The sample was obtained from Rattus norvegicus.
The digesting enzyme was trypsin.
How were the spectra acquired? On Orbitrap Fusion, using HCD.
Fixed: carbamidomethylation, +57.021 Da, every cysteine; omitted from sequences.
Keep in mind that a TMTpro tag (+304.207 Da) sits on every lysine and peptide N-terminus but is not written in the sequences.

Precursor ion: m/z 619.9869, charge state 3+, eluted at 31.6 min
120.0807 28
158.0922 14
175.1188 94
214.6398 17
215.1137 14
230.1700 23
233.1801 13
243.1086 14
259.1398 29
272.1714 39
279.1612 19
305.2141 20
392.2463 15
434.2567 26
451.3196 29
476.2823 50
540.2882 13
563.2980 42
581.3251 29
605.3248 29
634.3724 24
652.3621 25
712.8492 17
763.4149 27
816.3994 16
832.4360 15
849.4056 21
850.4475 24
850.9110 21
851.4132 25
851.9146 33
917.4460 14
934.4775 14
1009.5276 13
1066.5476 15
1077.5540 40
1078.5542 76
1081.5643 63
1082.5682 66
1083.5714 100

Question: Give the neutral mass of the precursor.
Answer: The neutral mass is 1856.939 Da, from (m/z − 1.00728) × 3.

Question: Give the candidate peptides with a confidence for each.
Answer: EFASGQTFEERPR (very strong, 99%)

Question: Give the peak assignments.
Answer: 120.08 imm F | 158.09 y1-NH3 | 175.12 y1 | 214.64 y3^2 | 272.17 y2 | 279.16 y4^2 | 305.21 cleaved tag | 434.26 b1 | 540.29 y4-NH3 | 581.33 b2 | 652.36 b3 | 712.85 y12^2 | 816.40 y6-NH3 | 917.45 y7-NH3 | 934.48 y7
Probably mixed in: SLEESITR (2+, m/z 619.85): 476.28 y4 | 605.32 y5 | 634.37 b3 | 763.41 b4 | 850.45 b5